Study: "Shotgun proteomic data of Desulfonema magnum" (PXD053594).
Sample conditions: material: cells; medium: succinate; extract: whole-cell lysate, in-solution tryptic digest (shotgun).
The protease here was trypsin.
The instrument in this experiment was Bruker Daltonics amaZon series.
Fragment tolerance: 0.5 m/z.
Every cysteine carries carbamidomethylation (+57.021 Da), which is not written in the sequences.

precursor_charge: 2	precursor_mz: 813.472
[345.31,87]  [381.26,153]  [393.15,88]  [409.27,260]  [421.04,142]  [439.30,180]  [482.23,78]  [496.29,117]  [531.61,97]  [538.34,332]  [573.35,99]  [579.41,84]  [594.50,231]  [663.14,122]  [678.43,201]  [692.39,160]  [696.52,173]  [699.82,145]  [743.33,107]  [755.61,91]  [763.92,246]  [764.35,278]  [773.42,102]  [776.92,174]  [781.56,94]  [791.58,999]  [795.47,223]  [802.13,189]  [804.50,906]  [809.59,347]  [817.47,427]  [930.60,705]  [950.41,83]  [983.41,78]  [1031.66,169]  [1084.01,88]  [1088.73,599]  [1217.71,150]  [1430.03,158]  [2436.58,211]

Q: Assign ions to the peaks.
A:
* 345.31 = y3 +IGR
* 573.35 = y5 +EV
* 817.47 = y7 +PF
* 930.60 = y8 +I
* 1031.66 = y9 +T
* 1088.73 = y10 +G
* 1217.71 = y11 +E
* 1430.03 = y13 +LV
* 764.35 = y14^2 +P
* 409.27 = b4
* 538.34 = b5 +E
* 696.52 = b7 +GT
* 809.59 = b8 +I
* 678.43 = b7-H2O
* 791.58 = b8-H2O
* 381.26 = a4
* 781.56 = a8
* 804.50 = precursor-H2O^2

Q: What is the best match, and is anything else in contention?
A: VPLVEGTIPFEVIGR
Conf.: confident
Not ruled out: -

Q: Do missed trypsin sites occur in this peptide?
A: Count: 0.

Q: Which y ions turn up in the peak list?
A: y3, y5, y7, y8, y9, y10, y11, y13 and y14.